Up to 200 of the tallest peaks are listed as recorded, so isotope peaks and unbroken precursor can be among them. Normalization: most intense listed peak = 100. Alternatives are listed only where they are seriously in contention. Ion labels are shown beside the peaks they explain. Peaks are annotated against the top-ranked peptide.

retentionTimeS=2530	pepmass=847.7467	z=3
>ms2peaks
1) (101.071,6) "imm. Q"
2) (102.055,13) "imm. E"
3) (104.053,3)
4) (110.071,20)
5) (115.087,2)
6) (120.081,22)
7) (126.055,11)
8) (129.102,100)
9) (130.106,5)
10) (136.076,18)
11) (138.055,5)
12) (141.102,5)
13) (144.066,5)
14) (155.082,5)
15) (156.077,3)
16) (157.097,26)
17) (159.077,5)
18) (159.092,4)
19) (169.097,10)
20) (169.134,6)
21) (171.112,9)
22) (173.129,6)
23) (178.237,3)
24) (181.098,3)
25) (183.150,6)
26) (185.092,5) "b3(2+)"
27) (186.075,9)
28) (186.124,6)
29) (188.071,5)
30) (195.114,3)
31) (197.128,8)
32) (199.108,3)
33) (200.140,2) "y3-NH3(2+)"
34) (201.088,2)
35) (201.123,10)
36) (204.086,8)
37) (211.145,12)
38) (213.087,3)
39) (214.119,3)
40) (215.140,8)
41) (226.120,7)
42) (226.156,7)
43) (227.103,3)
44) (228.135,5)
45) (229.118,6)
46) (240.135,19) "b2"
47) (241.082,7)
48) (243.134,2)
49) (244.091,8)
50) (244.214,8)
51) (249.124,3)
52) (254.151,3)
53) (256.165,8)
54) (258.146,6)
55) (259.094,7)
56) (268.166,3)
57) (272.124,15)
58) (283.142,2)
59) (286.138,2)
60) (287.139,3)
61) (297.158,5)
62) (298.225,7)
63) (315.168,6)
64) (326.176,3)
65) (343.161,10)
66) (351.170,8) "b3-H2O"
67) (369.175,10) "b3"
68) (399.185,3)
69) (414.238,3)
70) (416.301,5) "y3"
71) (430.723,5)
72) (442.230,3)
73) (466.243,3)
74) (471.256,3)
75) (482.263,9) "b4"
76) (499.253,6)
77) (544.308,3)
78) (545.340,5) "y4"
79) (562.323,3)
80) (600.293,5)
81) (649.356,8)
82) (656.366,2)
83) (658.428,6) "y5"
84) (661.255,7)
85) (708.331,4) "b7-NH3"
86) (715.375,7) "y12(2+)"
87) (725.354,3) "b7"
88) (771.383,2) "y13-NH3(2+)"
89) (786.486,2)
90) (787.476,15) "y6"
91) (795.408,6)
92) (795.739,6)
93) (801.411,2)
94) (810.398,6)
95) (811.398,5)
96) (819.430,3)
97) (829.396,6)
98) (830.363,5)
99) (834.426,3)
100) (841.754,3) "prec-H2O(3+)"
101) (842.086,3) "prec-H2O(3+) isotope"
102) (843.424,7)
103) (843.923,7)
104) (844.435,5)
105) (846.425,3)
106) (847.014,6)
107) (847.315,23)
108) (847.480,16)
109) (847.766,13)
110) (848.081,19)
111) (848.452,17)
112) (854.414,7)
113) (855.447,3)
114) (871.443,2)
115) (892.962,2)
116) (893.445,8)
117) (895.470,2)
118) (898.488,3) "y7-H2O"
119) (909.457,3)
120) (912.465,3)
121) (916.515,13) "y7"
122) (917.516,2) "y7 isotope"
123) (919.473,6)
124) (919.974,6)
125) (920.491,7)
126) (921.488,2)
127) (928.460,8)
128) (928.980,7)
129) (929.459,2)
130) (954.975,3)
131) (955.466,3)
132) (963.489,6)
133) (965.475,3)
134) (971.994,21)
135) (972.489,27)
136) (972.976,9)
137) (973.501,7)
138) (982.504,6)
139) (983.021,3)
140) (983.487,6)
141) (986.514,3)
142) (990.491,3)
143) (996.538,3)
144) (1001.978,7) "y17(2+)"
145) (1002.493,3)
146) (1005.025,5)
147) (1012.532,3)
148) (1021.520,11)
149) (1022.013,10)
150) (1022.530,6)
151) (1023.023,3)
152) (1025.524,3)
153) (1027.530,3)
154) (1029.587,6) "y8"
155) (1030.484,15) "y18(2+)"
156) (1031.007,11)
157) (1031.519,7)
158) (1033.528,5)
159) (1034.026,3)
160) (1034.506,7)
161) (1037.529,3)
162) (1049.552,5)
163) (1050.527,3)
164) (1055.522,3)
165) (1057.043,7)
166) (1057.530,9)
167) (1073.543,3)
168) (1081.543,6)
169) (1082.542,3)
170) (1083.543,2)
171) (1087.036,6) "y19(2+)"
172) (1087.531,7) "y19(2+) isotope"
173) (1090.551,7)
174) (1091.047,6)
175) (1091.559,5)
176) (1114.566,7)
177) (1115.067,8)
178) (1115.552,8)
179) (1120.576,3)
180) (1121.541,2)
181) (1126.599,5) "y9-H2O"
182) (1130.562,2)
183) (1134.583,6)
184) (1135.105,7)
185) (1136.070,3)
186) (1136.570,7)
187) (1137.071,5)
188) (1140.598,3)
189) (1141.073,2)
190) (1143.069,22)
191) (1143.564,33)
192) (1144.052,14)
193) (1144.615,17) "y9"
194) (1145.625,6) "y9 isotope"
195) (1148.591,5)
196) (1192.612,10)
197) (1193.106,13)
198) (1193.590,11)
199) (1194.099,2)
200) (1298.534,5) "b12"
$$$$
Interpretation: (pyro)-QKELGGEEEEEGVDLEELERKI (confidence 0.99)
Chemical formula: C107H173N27O44 | Error: +2.1 ppm | Intensity explained: 15% | Measured neutral mass: 2540.218 Da | Residues the ladder does not order: Q1-K2, G6-E7, E11-G12, R20-I22

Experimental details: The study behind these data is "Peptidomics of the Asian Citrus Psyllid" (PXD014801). Sample organism: Diaphorina citri. Enzyme field: none; sample not digested. Source instrument: Orbitrap Fusion Lumos.